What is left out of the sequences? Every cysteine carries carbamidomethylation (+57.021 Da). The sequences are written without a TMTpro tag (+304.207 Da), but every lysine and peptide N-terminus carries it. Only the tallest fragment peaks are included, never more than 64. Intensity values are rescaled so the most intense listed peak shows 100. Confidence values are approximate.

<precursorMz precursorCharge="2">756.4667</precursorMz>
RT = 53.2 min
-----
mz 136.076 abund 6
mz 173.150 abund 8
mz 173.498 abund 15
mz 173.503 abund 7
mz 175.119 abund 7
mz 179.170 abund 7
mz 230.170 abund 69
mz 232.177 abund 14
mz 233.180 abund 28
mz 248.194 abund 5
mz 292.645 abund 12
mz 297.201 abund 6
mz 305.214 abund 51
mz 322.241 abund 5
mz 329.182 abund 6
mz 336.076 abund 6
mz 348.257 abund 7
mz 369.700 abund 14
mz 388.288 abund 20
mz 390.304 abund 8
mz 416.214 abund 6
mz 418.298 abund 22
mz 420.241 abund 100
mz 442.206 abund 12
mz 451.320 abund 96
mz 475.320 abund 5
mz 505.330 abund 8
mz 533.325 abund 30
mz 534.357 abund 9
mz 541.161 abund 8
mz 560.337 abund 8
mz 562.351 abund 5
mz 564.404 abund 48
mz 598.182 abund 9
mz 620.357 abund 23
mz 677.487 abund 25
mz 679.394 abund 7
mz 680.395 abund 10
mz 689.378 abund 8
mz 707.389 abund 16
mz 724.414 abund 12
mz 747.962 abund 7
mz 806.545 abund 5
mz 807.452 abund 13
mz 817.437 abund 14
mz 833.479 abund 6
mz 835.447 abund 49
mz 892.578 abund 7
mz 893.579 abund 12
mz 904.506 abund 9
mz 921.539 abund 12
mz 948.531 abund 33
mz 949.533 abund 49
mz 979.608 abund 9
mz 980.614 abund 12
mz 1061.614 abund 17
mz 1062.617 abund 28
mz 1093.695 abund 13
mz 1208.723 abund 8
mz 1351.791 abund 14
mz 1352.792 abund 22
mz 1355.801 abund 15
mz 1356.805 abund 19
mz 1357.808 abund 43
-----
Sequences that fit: {"DLSSQLLK": "99%"}
Mods: only the fixed ones
Formula: C55[13C]14H120N12[15N]4O20
Calculated monoisotopic mass: 1510.9216 Da
Precursor mass error: -1.8 ppm
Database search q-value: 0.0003
Observed mass: 1510.919 Da
Peak assignments: 451.320 is y1; 564.404 is y2; 677.487 is y3; 892.578 is y5; 979.608 is y6; 420.241 is b1; 533.325 is b2; 620.357 is b3; 707.389 is b4; 835.447 is b5; 948.531 is b6; 1061.614 is b7; 689.378 is b4-H2O; 817.437 is b5-H2O; 505.330 is a2; 679.394 is a4; 807.452 is a5; 329.182 is SQL internal; 416.214 is LSSQ internal; 305.214 is cleaved tag

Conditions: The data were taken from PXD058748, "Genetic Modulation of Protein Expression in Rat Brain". Sample origin: Rattus norvegicus. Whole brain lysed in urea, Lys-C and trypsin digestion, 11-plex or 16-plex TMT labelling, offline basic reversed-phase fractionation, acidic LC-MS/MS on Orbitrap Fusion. Sample details: material: whole brain. Protease for the digest: trypsin. For these measurements the instrument was Orbitrap Fusion and fragmentation was done by HCD.